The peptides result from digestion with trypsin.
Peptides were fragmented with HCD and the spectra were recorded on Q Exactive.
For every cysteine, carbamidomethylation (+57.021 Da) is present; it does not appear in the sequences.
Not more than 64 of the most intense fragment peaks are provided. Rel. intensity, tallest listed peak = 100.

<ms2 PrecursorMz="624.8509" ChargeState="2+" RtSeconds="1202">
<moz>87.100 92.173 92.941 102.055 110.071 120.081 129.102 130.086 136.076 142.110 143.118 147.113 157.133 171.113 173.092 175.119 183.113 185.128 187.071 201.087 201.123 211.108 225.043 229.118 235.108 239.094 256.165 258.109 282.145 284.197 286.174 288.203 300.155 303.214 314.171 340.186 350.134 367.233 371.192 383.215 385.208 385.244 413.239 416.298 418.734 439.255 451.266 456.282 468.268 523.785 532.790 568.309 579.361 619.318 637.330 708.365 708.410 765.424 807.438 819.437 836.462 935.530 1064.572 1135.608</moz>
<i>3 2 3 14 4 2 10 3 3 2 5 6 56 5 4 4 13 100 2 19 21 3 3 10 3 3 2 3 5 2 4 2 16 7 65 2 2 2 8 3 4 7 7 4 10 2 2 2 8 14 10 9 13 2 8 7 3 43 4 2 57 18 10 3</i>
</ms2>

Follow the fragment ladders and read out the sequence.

The precursor appears at m/z 624.8509 with charge 2+; its neutral mass is 1247.687 Da.

y fragments, read from the C-terminus, starting with one water and one proton (19.018):
y1 147.113: +128.095 = K
y2 303.214: +156.101 = R
y3 416.298: +113.084 = L/I
y4 579.361: +163.063 = Y
y5 708.410: +129.049 = E
y6 765.424: +57.014 = G
y7 836.462: +71.038 = A
y8 935.530: +99.068 = V
y9 1064.572: +129.042 = E
y10 1135.608: +71.036 = A
Whole peptide (MH+) minus the last y ion: 113.09 = L/I

From a start of one proton (1.007), the b ions read from the N-terminal end:
b2 185.128: +184.121 = possibly A + L/I
b3 314.171: +129.043 = E
b4 413.239: +99.068 = V

The spectrum matches LAEVAGEYLRK, whose calculated mass is 1247.687 Da. The mass differences alone cannot distinguish L from I.

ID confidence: confident
Assignments: b2+ at 185.128; b3+ at 314.171; y7+ at 836.462; a2+ at 157.133; y6+ at 765.424; internal-EV-CO at 201.123; internal-AE at 201.087; y8+ at 935.530; internal-AEV at 300.155; imm(E) at 102.055; y9-H2O++ at 523.785; y4+ at 579.361; y9+ at 1064.572; internal-EV at 229.118; y7++ at 418.734; y1-H2O+ at 129.102; y9++ at 532.790; y10++ at 568.309; y8++ at 468.268; internal-AEVA at 371.192; a4+ at 385.244; b4+ at 413.239; y2+ at 303.214; y1+ at 147.113; internal-VA-CO at 143.118; internal-AEV-H2O at 282.145; internal-VA at 171.113; y3+ at 416.298; a3+ at 286.174; internal-AE-CO at 173.092; y10+ at 1135.608; y5+ at 708.410; internal-EV-H2O at 211.108; imm(Y) at 136.076; y6++ at 383.215; y1-NH3+ at 130.086; internal-AGE at 258.109; internal-GE at 187.071; y7-NH3+ at 819.437; internal-GEY at 350.134